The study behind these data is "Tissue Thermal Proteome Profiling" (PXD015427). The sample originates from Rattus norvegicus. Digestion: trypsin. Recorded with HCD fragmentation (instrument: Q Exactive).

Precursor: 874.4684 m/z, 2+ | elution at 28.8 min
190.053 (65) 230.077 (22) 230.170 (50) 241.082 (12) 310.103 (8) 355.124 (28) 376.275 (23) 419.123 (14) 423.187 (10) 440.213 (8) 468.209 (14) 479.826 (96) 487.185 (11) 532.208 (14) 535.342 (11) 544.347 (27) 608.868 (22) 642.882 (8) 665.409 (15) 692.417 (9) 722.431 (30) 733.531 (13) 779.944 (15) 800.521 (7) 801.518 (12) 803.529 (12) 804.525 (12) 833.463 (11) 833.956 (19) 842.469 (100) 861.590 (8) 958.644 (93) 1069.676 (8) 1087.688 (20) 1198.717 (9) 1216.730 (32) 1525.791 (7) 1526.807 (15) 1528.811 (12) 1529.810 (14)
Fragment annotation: 190.053: b1; 230.077: DN internal; 230.170: intact tag; 241.082: b2-64; 355.124: b3-64; 376.275: y1; 419.123: b3; 468.209: b4-64; 532.208: b4; 535.342: y5-18^2; 544.347: y5^2; 608.868: y6^2; 665.409: y7^2; 722.431: y8^2; 733.531: y2; 779.944: y9^2; 842.469: parent-64^2; 861.590: y3; 958.644: y4; 1069.676: y5-18; 1087.688: y5; 1198.717: y6-18; 1216.730: y6
Candidates, best first:
1) (+42.01)-M(+15.99)DNIEEPQK(+229.16)K(+229.16) (0.99)
Theoretical neutral mass: 1746.9228 Da | Mass error: -0.3 ppm | Intensity explained: 70% | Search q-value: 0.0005 | Source protein: Activating transcription factor 7 interacting protein (Atf7ip, A0A8I5ZNS2) | Measured neutral mass: 1746.922 Da